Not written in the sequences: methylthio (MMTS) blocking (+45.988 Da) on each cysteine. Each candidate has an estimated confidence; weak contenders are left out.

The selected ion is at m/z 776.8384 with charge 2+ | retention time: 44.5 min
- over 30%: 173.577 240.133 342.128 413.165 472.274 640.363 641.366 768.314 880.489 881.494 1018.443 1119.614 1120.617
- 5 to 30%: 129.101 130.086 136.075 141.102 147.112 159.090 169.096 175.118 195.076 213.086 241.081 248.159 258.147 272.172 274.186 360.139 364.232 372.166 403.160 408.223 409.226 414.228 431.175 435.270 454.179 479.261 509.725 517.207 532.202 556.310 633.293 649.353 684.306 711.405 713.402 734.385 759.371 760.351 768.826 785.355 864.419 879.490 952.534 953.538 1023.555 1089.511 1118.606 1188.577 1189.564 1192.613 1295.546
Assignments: y1-H2O+ (129.101), y1-NH3+ (130.086), imm. Y (136.075), y1+ (147.112), imm. W (159.090), y2+ (248.159), b3+ (372.166), y4+ (454.179), y9++ (509.725), y9+ (1018.443), y11+ (1295.546)
Interpretation: WANYHLENAGCTK
Confidence: 0.90
Could also be: n/a
Modifications: only the fixed ones
Error: +1.5 ppm
Intensity explained: 12%
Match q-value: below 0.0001
Neutral mass: 1551.662 Da
Stretches of unproven order: W1-A2, H5-A9, G10-C11

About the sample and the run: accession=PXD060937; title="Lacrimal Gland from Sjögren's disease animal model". The sample under study is from Mus musculus. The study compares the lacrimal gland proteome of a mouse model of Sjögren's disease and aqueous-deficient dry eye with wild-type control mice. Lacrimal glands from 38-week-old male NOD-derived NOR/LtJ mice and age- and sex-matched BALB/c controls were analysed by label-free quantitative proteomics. Enzyme: trypsin. MS instrument: Orbitrap Fusion ETD | fragmentation: HCD.